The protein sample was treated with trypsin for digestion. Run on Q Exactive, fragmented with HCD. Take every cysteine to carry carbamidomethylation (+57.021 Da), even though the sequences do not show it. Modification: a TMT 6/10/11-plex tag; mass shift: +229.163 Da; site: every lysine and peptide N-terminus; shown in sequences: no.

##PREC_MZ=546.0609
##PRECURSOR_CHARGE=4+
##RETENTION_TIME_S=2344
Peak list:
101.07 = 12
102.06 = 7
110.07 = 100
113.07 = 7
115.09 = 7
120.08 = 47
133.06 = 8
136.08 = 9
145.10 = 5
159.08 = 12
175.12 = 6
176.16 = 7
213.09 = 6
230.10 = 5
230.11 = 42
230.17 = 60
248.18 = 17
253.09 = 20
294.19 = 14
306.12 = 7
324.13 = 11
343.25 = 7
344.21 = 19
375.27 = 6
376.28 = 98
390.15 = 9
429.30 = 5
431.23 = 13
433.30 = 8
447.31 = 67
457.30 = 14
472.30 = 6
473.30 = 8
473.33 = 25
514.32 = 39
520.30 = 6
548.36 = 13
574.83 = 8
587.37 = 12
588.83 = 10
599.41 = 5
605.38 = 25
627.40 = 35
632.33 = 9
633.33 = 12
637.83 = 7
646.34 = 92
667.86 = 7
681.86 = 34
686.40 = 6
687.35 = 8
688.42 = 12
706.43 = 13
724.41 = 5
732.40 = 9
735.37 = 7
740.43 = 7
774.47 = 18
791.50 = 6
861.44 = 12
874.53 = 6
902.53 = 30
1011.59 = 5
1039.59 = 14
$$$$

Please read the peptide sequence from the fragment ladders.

The precursor ion (m/z 546.0609, charge 4+) has a neutral mass of 2180.214 Da.

y series, read from the C-terminus, beginning at water plus a proton (19.018):
y1 376.28: +357.26 = K(+229.16)
y2 447.31: +71.03 = A
y3 548.36: +101.05 = T
y4 605.38: +57.02 = G
y5 706.43: +101.05 = T
Delta mass, final y ion to intact peptide (MH+): 1474.79 = residues left unassigned

The b ladder begins at 1.007 (a proton) and is read from the N-terminus:
b1 344.21: +343.20 = N with the terminal +229.16
b2 457.30: +113.09 = L/I
b3 514.32: +57.02 = G
b4 627.40: +113.08 = L/I
b5 774.47: +147.07 = F
b6 902.53: +128.06 = Q
b7 1039.59: +137.06 = H

Across the two ladders, b 1039.59 to the complement of y 706.43: 436.21 = residues left unassigned

Partial sequence: NLGLFQH{436.21}TGTAK. I and L are not distinguished.

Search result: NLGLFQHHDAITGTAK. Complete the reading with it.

- HDAI: calculated 436.207, observed 436.21
The whole peptide comes to 2180.211 Da, against 2180.214 measured.

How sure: very strong, 99%
Fragment annotation:
* 101.07 = imm(Q)
* 110.07 = imm(H)
* 120.08 = imm(F)
* 159.08 = int(TG)
* 230.11 = int(GTA)
* 230.17 = whole tag
* 253.09 = int(HD)
* 294.19 = y4-H2O^2
* 324.13 = int(HDA)
* 344.21 = b1
* 376.28 = y1
* 390.15 = int(HHD)
* 429.30 = a2
* 431.23 = b9^3
* 447.31 = y2
* 457.30 = b2
* 514.32 = b3
* 520.30 = b7^2
* 548.36 = y3
* 587.37 = y4-H2O
* 588.83 = b8^2
* 599.41 = a4
* 605.38 = y4
* 627.40 = b4
* 637.83 = b9-NH3^2
* 646.34 = b9^2
* 681.86 = b10^2
* 688.42 = y5-H2O
* 706.43 = y5
* 774.47 = b5
* 874.53 = a6
* 902.53 = b6
* 1011.59 = a7
* 1039.59 = b7